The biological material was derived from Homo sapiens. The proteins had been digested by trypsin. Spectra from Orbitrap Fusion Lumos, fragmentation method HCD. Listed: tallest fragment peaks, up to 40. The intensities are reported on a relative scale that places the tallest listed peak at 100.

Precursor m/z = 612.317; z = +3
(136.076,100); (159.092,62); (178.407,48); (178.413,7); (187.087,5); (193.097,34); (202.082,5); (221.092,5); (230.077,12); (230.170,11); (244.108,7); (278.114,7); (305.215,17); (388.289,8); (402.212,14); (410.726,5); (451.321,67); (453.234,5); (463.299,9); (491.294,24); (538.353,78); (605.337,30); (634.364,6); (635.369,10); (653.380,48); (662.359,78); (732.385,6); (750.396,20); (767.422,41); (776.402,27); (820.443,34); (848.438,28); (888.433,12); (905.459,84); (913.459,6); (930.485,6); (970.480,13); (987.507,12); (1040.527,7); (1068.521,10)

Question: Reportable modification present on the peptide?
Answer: Yes (a TMTpro tag on the N-terminus and a TMTpro tag on K10).

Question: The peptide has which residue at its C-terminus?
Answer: It is lysine (K).

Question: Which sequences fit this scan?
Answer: (tmtpro)-WNGWGYNDSK(tmtpro)
Confidence: 99%

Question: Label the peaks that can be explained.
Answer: y1 451.321, y2 538.353, y3 653.380, y4 767.422, y5 930.485, y6 987.507, b1 491.294, b2 605.337, b3 662.359, b4 848.438, b5 905.459, b6 1068.521, y3-H2O 635.369, y4-NH3 750.396, y5-NH3 913.459, y6-NH3 970.480, b5-NH3 888.433, a1 463.299, a3 634.364, a4 820.443, a6 1040.527, int(GY-CO) 193.097, int(ND-CO) 202.082, int(GY) 221.092, int(ND) 230.077, int(GW) 244.108, int(YN) 278.114, imm. Y 136.076, imm. W 159.092, tag ion 305.215

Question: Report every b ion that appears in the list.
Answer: b1, b2, b3, b4, b5 and b6.

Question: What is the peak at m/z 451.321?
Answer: The ion y1 gives the peak at m/z 451.321; it corresponds to the last residue (K), charge 1+.